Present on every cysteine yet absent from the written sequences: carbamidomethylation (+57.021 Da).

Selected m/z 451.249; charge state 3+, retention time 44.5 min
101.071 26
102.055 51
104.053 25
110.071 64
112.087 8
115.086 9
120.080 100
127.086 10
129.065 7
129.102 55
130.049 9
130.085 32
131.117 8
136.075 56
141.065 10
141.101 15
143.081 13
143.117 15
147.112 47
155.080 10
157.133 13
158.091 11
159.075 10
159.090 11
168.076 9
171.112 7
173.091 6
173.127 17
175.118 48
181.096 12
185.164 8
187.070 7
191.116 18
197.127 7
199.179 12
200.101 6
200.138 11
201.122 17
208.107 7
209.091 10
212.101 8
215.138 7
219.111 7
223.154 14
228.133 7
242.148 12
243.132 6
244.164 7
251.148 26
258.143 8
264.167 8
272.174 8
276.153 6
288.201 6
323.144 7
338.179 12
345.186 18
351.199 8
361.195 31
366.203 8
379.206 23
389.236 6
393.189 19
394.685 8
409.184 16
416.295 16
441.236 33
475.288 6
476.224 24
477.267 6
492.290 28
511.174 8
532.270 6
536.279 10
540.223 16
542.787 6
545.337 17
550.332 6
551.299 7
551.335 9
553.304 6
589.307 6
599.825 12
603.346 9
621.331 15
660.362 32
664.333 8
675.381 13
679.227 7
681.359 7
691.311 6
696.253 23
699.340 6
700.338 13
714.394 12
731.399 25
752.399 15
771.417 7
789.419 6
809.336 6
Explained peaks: 147.11 y_1 | 416.30 y_3 | 545.34 y_4 | 660.36 y_5 | 731.40 y_6 | 366.20 y_6^2 | 551.30 y_9^2 | 251.15 b_2 | 379.21 b_3 | 492.29 b_4 | 621.33 b_5 | 129.10 y_1-H2O | 130.09 y_1-NH3 | 200.14 y_3-NH3^2 | 264.17 y_4-H2O^2 | 361.20 b_3-H2O | 223.15 a_2 | 101.07 imm(Q) | 102.06 imm(E) | 110.07 imm(H) | 112.09 imm(R-NH3)
Peptide: HLQLEADELRK [near certain]
PTMs: none
Elemental formula: C58H98N18O19
Matched intensity: 36%
Bonds covered: 8 of 10
From protein: Leucine rich repeat containing 47 (LRRC47, A0A671U3E4)
Neutral mass: 1350.725 Da

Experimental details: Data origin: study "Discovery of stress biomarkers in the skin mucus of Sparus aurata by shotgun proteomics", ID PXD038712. The origin of the sample is Sparus aurata. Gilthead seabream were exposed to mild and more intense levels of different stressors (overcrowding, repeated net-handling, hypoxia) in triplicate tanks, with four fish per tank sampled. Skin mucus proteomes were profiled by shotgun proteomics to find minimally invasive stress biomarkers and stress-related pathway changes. The enzyme used for digestion was trypsin. Recorded on Q Exactive.